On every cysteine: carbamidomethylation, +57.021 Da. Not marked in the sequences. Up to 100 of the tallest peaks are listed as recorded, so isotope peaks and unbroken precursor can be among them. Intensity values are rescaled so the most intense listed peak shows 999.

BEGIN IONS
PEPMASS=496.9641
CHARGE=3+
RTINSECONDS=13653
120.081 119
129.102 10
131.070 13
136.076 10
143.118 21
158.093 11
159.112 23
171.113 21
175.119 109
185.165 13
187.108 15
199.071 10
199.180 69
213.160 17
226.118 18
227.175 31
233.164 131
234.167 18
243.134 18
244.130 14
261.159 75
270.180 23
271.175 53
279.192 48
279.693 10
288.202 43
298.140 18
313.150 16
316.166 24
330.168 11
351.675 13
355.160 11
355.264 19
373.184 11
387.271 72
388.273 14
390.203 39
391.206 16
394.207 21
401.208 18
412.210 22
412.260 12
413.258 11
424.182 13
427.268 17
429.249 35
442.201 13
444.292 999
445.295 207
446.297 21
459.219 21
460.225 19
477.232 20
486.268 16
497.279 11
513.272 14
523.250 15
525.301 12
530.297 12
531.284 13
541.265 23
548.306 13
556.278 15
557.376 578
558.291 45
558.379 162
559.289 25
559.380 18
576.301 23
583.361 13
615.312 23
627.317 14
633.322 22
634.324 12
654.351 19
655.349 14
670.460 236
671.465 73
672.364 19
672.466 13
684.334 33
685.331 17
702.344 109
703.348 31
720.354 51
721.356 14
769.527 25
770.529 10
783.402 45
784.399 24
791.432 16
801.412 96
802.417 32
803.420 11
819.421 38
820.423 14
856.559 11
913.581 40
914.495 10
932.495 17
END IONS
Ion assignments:
175.119: y1
288.202: y2
387.271: y3
444.292: y4
557.376: y5
279.192: y5^2
670.460: y6
769.527: y7
856.559: y8
913.581: y9
261.159: b2
390.203: b3
477.232: b4
576.301: b5
633.322: b6
720.354: b7
819.421: b8
158.093: y1-NH3
271.175: y2-NH3
427.268: y4-NH3
459.219: b4-H2O
558.291: b5-H2O
615.312: b6-H2O
702.344: b7-H2O
801.412: b8-H2O
914.495: b9-H2O
233.164: a2
548.306: a5
791.432: a8
143.118: internal LG-CO
159.112: internal SV-CO
171.113: internal LG
185.165: internal VL-CO
187.108: internal SV
199.180: internal LL-CO
213.160: internal VL
226.118: internal SVG-H2O
227.175: internal LL
243.134: internal LE
244.130: internal SVG
270.180: internal LGV
330.168: internal LES
120.081: imm F
234.167: a2 M+1
279.693: y5^2 M+1
388.273: y3 M+1
391.206: b3 M+1
445.295: y4 M+1
446.297: y4 M+2
558.379: y5 M+1
559.289: b5-H2O M+1
559.380: y5 M+2
634.324: b6 M+1
671.465: y6 M+1
672.466: y6 M+2
703.348: b7-H2O M+1
721.356: b7 M+1
770.529: y7 M+1
802.417: b8-H2O M+1
803.420: b8-H2O M+2
820.423: b8 M+1
Suggested sequence: FLESVGSVLLGVLR
Estimated probability: 99%
Lower-ranked matches: none in contention
Modifications: none
Calculated mass: 1487.8712 Da
Error: -0.5 ppm
Explained intensity: 86%
Measured neutral mass: 1487.870 Da
Order not shown by the fragments: F1-L2

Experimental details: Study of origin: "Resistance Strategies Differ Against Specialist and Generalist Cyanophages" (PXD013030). The sample: organism: Synechococcus; treatment: uninfected. Digest: trypsin. The instrument was Q Exactive, and the fragmentation method was HCD.